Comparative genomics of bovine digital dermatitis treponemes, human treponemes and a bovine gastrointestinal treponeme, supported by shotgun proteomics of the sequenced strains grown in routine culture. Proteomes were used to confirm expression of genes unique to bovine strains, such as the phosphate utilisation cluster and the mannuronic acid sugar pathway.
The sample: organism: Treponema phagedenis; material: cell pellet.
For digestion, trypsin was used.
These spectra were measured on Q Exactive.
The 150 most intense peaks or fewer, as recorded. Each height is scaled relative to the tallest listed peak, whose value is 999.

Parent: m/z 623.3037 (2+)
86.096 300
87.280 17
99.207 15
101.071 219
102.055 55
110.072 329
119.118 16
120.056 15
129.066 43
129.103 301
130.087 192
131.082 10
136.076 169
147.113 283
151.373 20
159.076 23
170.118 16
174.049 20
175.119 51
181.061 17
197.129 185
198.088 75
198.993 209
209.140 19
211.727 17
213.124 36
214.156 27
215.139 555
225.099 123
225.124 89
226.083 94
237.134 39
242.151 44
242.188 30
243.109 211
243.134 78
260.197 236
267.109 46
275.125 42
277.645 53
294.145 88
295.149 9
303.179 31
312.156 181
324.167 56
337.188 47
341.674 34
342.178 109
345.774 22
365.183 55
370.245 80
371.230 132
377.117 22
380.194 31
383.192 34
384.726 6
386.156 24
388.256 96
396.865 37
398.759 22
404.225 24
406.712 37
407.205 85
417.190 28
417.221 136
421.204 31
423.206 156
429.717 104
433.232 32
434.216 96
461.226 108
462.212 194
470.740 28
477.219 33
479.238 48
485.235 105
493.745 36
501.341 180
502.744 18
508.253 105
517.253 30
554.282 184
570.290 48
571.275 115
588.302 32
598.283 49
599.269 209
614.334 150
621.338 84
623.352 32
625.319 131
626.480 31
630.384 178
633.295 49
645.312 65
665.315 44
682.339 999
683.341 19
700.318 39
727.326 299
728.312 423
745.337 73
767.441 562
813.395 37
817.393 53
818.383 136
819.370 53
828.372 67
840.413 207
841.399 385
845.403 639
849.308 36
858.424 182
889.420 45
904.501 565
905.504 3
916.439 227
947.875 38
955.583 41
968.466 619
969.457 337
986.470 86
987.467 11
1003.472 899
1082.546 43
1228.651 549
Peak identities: 86.096 imm L/I, 101.071 imm Q, 102.055 a1, 110.072 imm H, 136.076 imm Y, 175.119 y1, 215.139 a2, 225.124 b2-H2O, 243.134 b2, 303.179 y2, 312.156 b3-H2O, 341.674 y6(2+), 383.192 b4-H2O, 417.221 y3, 423.206 y7(2+), 554.282 y4, 625.319 y5, 665.315 y6-NH3, 682.339 y6, 683.341 y6 isotope, 828.372 y7-NH3, 845.403 y7, 916.439 y8, 1003.472 y9
Peptide: EISAYGAHNQR, probability 0.99
Mods: none; Calculated monoisotopic mass: 1244.5898 Da; Matched intensity: 35%; Cleavages seen: 9 of 10; Precursor neutral mass: 1244.593 Da
Probably mixed in: QNVHHEIQLK, charge 2, m/z 623.34; its peaks: 147.113 y1, 243.109 b2, 260.197 y2, 342.178 b3, 388.256 y3, 479.238 b4, 501.341 y4, 630.384 y5, 745.337 b6, 767.441 y6, 858.424 b7, 904.501 y7